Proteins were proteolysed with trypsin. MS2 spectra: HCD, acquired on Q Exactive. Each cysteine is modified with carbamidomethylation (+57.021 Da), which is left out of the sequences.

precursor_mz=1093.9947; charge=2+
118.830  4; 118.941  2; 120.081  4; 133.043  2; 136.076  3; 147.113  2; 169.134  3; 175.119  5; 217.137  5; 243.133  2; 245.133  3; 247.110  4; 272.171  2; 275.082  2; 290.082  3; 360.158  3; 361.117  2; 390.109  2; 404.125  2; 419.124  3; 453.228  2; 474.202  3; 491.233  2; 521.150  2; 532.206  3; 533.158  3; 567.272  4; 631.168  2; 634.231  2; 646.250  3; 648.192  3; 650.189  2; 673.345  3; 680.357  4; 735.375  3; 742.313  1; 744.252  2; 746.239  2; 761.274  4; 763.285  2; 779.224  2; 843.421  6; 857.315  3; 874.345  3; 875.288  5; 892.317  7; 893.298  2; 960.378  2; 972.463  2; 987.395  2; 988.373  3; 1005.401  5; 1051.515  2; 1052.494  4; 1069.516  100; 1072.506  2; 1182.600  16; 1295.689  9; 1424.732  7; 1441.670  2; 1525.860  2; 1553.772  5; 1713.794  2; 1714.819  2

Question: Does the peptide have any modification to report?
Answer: No modification to report.

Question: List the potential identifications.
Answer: IMDNCEELIPEYLNFMR (0.99)

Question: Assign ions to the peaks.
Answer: 175.119 is y1, 453.228 is y3, 567.272 is y4, 680.357 is y5, 843.421 is y6, 972.463 is y7, 1069.516 is y8, 1182.600 is y9, 1295.689 is y10, 1424.732 is y11, 1553.772 is y12, 1713.794 is y13, 245.133 is b2, 360.158 is b3, 474.202 is b4, 634.231 is b5, 763.285 is b6, 892.317 is b7, 1005.401 is b8, 1051.515 is y8-H2O, 1052.494 is y8-NH3, 746.239 is b6-NH3, 875.288 is b7-NH3, 987.395 is b8-H2O, 988.373 is b8-NH3, 217.137 is a2, 243.133 is EL internal, 275.082 is NC internal, 290.082 is CE internal, 361.117 is MDN internal, 390.109 is DNC internal, 404.125 is NCE internal, 419.124 is CEE internal, 521.150 is MDNC internal, 532.206 is CEEL internal, 120.081 is F immonium, 133.043 is C(cam) immonium, 136.076 is Y immonium

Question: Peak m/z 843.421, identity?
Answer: Peak at m/z 843.421, assigned y6: the last 6 residues (YLNFMR), charge 1+.

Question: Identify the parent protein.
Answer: Heat shock protein HSP 90-alpha (HSP90AA1, P11501, Gallus gallus), residues 366 to 382.

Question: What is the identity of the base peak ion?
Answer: The signal at m/z 1069.516 is annotated y8: the last 8 residues (PEYLNFMR), charge 1+.